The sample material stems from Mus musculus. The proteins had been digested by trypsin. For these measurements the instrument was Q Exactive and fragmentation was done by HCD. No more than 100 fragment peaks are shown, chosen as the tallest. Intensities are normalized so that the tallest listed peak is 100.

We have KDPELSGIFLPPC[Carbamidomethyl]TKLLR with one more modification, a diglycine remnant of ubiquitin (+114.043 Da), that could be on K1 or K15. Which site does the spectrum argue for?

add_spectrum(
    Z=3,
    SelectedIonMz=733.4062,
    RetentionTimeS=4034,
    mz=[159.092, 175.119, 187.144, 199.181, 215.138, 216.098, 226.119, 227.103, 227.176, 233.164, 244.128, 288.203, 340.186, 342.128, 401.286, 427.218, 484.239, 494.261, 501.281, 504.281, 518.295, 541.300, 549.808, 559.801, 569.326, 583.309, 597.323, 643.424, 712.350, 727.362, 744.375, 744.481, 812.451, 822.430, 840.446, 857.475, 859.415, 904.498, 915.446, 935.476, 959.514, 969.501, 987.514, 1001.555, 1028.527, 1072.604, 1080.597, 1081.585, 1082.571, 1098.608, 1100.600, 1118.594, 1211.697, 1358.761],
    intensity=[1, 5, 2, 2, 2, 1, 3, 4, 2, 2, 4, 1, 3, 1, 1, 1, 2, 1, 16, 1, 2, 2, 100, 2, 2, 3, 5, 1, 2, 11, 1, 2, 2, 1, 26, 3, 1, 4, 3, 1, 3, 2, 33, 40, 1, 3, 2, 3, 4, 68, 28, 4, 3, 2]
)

y8++ at 549.808, y7 at 1001.555 and y8 at 1098.608 will fit K15 but will not fit K1. The modification lies on K15, hence KDPELSGIFLPPC[Carbamidomethyl]TK[GG]LLR.

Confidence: firm, 99%
Peak assignments: 549.808 [y8++], 1098.608 [y8], 1001.555 [y7], 987.514 [b9], 1100.600 [b10], 840.446 [b8], 501.281 [y7++], 727.362 [b7], 597.323 [internal PELSGI], 175.119 [y1], 904.498 [y6], 244.128 [b2], 227.103 [b2-NH3], 1211.697 [y9], 340.186 [internal PEL], 1081.585 [y8-NH3], 959.514 [a9], 1072.604 [a10], 583.309 [b5], 226.119 [b2-H2O], 812.451 [a8], 484.239 [internal PELSG], 227.176 [internal LL], 1358.761 [y10], 199.181 [internal LL-CO], 541.300 [y8-NH3++], 969.501 [b9-H2O], 1080.597 [y8-H2O], 427.218 [internal PELS], 288.203 [y2], 401.286 [y3], 342.128 [internal DPE], 494.261 [b9++], 643.424 [y4], 822.430 [b8-H2O]